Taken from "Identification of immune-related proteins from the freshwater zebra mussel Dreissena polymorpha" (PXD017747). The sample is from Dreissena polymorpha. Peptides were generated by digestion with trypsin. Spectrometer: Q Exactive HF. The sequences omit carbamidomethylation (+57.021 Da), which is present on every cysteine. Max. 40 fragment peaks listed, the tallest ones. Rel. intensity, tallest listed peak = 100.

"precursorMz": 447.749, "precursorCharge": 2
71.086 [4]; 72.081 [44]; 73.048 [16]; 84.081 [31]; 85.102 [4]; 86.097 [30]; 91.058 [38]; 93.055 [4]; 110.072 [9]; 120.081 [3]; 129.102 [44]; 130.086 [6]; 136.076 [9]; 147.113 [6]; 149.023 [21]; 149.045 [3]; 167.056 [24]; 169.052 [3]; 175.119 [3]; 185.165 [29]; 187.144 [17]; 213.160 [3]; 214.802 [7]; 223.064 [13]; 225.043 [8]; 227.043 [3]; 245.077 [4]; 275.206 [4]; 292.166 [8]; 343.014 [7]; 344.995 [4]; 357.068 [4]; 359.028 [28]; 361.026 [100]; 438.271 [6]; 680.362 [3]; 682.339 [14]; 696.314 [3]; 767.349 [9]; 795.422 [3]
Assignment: VLDEYKK (firm)
Modifications: none
Monoisotopic mass: 893.4858 Da
Share of listed intensity explained: 40%
Bond coverage: 5 of 6
Source protein: Arginine kinase (DPMN_086967, A0A9D4KTA2)
Position in protein: 41-47
Species: Dreissena polymorpha
Precursor neutral mass: 893.483 Da
Fragment assignments:
y1+ 147.113
y2+ 275.206
y3+ 438.271
y5+ 682.339
y6+ 795.422
b2+ 213.160
y1-H2O+ 129.102
y1-NH3+ 130.086
a2+ 185.165
immonium V 72.081
immonium K-NH3 84.081
immonium L/I 86.097
immonium Y 136.076